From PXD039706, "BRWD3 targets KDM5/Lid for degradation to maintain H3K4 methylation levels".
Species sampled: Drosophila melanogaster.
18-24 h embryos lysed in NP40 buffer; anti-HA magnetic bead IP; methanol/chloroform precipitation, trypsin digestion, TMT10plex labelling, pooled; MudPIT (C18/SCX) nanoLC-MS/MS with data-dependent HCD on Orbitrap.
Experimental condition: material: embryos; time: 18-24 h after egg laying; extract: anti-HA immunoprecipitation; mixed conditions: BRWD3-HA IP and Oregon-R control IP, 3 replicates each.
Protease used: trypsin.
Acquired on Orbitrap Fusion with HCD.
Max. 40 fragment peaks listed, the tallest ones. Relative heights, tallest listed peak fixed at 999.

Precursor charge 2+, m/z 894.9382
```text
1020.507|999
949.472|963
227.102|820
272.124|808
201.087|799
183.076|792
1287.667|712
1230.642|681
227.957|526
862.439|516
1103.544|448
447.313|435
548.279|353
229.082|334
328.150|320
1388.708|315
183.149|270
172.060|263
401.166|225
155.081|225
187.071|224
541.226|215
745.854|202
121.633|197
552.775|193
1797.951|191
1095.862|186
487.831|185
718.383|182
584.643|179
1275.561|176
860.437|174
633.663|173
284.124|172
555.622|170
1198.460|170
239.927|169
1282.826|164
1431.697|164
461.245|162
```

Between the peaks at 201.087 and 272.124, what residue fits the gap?
It works out to 71.037, which fits alanine (A) (residue mass 71.037).

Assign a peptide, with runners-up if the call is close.
[Acetyl]-SAAETGPIASGSAVSTGQR, very strong, 99%

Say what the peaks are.
y11+ at 1020.51, y10+ at 949.47, b3+ at 272.12, b2+ at 201.09, b2-H2O+ at 183.08, y14+ at 1287.67, y13+ at 1230.64, y9+ at 862.44, y5+ at 548.28, y15+ at 1388.71, b4+ at 401.17, GP internal at 155.08, b6-H2O+ at 541.23, y7+ at 718.38, y4+ at 461.25

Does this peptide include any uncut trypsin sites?
Missed cleavages: none.